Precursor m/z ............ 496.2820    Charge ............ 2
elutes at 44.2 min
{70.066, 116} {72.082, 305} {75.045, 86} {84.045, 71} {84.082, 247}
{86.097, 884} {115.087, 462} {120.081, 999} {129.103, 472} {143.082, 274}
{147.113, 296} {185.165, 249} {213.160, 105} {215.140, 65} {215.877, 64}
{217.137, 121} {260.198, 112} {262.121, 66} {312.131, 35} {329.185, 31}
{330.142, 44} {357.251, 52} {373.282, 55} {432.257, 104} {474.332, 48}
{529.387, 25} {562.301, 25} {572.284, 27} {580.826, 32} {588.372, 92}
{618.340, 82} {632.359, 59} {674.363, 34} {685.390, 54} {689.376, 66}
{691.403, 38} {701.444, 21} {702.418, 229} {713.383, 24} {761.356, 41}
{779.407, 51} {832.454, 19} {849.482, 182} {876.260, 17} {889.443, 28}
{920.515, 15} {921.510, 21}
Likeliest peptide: AAFNNTLLK
Confidence: 99%
Modifications: none
Elemental formula: C45H74N12O13
Monoisotopic mass: 990.5498 Da
Backbone bonds with an ion: 8 of 8
Protein match: GPI-anchored micronemal antigen (PF3D7_0828800, Q8IBB9)
Protein's organism: Plasmodium falciparum
Annotation: immonium K-NH3 at 84.082, immonium L/I at 86.097, a(2) at 115.087, immonium F at 120.081, y(1)-H2O at 129.103, b(2) at 143.082, y(1) at 147.113, internal TL at 215.140, y(2) at 260.198, internal FN at 262.121, internal NNT-H2O at 312.131, internal NTL at 329.185, internal NNT at 330.142, y(3) at 373.282, y(4) at 474.332, y(5) at 588.372, y(6)-NH3 at 685.390, y(6) at 702.418, y(7)-NH3 at 832.454, y(7) at 849.482, y(8) at 920.515

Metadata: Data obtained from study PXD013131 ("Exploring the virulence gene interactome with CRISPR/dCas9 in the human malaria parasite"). Origin (species): Plasmodium falciparum 3D7. The study identifies proteins associated with var virulence gene regulatory elements in Plasmodium falciparum by targeting a tagged, catalytically inactive Cas9 to var promoters or introns, cross-linking, and immunoprecipitating chromatin for label-free proteomics. A non-targeted dCas9 strain served as background control, with replicate immunoprecipitations per strain. The sample: strain: 3D7. Protein cleavage by trypsin. Recorded with HCD fragmentation (instrument: Q Exactive HF-X).